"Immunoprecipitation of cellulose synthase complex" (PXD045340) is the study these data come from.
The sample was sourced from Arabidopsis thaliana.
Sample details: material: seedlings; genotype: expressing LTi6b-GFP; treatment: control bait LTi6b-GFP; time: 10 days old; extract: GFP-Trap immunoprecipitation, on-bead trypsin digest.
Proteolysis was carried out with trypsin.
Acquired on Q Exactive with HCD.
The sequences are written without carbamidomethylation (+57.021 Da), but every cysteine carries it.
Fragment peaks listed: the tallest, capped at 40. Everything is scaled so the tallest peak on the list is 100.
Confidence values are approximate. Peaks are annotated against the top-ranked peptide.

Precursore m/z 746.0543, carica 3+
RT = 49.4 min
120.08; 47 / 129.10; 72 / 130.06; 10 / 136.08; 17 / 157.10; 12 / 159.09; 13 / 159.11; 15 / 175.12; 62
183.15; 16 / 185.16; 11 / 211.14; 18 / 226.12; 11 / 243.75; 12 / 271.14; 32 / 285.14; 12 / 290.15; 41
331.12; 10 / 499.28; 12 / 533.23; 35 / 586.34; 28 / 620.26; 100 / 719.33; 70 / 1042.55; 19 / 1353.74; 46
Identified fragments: y1 at 175.12, y2 at 290.15, y5 at 533.23, y6 at 620.26, y7 at 719.33, y10 at 1042.55, y13 at 1353.74, b2 at 157.10, b3 at 271.14, a2 at 129.10, internal LP-CO at 183.15, internal LP at 211.14, internal FH at 285.14, imm. F at 120.08, imm. W at 159.09
Candidate sequences: {"GVNWAAFHPTLPLIVSGADDR": "probable"}
Modifications: none; Theoretical neutral mass: 2235.1437 Da; Error: -1.2 ppm; Matched intensity: 83%; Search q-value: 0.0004; Precursor neutral mass: 2235.141 Da